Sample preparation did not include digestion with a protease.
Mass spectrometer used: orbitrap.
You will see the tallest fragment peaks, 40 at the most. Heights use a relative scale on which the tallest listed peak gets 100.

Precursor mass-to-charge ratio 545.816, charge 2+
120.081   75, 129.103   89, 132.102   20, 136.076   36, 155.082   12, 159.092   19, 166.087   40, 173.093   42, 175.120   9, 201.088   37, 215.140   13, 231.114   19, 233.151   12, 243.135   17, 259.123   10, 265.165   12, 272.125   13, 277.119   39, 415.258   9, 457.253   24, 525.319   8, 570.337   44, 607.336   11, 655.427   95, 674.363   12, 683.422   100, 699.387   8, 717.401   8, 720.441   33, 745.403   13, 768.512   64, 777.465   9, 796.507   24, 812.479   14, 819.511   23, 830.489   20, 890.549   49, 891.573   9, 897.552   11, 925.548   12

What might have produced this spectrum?
1. AEAVFRAITI	99%

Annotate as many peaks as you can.
120.081	Imm-F
890.549	y8
173.093	a2
201.088	b2
720.441	y6
819.511	y7
132.102	y1
215.140	y2-H2O
745.403	b7
272.125	b3
233.151	y2
674.363	b6

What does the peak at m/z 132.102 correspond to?
Peak m/z 132.102 -> y1: the last residue (I), charge 1+.